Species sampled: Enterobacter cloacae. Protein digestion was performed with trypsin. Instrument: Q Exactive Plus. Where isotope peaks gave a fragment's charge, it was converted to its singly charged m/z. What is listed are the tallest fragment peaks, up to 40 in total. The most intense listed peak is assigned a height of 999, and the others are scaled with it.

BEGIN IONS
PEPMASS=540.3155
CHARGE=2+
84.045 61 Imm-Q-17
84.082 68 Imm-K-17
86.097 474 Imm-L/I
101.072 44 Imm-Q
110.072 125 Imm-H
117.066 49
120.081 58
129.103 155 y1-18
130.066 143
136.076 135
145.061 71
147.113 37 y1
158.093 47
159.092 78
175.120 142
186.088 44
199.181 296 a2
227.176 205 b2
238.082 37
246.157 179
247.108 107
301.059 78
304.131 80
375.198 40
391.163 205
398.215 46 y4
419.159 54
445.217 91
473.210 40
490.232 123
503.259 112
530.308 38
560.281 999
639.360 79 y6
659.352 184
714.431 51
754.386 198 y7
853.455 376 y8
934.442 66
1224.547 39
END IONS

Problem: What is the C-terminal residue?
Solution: Lysine (K)

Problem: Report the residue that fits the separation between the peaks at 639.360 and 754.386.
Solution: That is a gap of 115.026, so it matches aspartate (D) (residue mass 115.027).

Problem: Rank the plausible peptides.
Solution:
  LLVDIQGGHK - very strong

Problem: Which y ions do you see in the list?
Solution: y1, y4, y6, y7 and y8.

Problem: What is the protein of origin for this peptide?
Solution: Ribosomal RNA large subunit methyltransferase I (rlmI, A0A4Q2E6P0), residues 192 to 201.

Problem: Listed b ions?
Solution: b2.